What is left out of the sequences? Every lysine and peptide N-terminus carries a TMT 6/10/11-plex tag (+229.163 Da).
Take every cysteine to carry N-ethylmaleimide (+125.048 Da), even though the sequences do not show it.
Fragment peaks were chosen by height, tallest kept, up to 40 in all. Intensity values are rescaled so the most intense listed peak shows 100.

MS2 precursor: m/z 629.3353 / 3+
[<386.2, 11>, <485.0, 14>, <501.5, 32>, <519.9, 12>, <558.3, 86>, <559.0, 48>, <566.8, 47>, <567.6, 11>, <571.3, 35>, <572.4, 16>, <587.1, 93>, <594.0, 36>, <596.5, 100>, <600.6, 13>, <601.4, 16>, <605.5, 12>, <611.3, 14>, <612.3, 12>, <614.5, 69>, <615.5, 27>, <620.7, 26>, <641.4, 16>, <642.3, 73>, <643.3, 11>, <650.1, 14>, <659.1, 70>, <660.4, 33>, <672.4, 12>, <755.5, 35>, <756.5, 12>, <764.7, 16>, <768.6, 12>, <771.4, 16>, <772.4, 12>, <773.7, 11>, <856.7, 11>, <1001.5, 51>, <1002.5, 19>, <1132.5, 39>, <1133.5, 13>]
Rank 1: LLDTVDDMLAND(-h2o)IAR
Reliability: 40%
Also possible: -
Observed mass: 1884.984 Da
Fragment annotation:
[<386.2, 11> b5++, <485.0, 14> ?, <501.5, 32> b7++, <519.9, 12> ?, <558.3, 86> y10++, <559.0, 48> ?, <566.8, 47> b8++, <567.6, 11> ?, <571.3, 35> b3+, <572.4, 16> b3+ isotope, <587.1, 93> ?, <594.0, 36> ?, <596.5, 100> ?, <600.6, 13> ?, <601.4, 16> ?, <605.5, 12> ?, <611.3, 14> ?, <612.3, 12> ?, <614.5, 69> b9-H2O++, <615.5, 27> ?, <620.7, 26> ?, <641.4, 16> y6+, <642.3, 73> ?, <643.3, 11> ?, <650.1, 14> ?, <659.1, 70> b10++, <660.4, 33> ?, <672.4, 12> b4+, <755.5, 35> b12-H2O++, <756.5, 12> ?, <764.7, 16> b12++, <768.6, 12> ?, <771.4, 16> b5+, <772.4, 12> ?, <773.7, 11> ?, <856.7, 11> b14++, <1001.5, 51> b7+, <1002.5, 19> b7+ isotope, <1132.5, 39> b8+, <1133.5, 13> b8+ isotope]

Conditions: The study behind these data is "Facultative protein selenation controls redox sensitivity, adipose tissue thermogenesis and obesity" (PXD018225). Organism of origin: Mus musculus. The protease used was trypsin. Run on LTQ Orbitrap Velos, fragmented with CID. Fragment m/z values are accurate only to about 0.5.